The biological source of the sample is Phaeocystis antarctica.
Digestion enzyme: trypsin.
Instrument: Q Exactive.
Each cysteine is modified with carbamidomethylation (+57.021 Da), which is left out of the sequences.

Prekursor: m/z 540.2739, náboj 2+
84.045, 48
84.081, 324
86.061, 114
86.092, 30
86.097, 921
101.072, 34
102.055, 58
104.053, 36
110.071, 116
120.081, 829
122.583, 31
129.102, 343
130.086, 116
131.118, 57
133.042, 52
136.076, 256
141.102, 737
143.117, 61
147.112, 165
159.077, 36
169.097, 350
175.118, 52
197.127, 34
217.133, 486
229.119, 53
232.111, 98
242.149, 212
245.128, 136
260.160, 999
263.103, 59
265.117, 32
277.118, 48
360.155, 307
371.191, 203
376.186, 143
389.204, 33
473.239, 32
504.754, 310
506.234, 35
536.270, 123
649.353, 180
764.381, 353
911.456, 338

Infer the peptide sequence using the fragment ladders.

The neutral mass of the precursor (m/z 540.2739, 2+) is 1078.533 Da.

y ladder, starting at 19.018 for water plus a proton, read from the C-terminus:
y1 147.112: +128.094 = K
y2 260.160: +113.048 = P(+15.99)
y3 389.204: +129.044 = E
y4 536.270: +147.066 = F
y5 649.353: +113.083 = L/I
y6 764.381: +115.028 = D
y7 911.456: +147.075 = F
Beyond the last y ion, up to the whole peptide (MH+): 168.08 = perhaps A + P (order unknown)

From these steps alone: {168.08}FDLFEP[Oxidation]K. L is written for L/I.

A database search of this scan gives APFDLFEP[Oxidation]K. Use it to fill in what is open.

AP accounts for the 168.08 gap (calc. 168.090).
Total: 1078.534 Da calculated, 1078.533 Da from the precursor.

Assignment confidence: 0.90
Marked peaks:
84.045 E-18 immonium
84.081 K-17 immonium
86.097 L/I immonium
102.055 E immonium
120.081 F immonium
129.102 y1-18
130.086 y1-17
141.102 a2
147.112 y1
169.097 b2
217.133 int. PF-28
229.119 int. DL
242.149 y2-18
245.128 int. PF
260.160 y2
263.103 int. FD
277.118 int. FE
360.155 int. PFD
371.191 y3-18
376.186 int. FDL
389.204 y3
473.239 int. PFDL
504.754 y8(2+)
536.270 y4
649.353 y5
764.381 y6
911.456 y7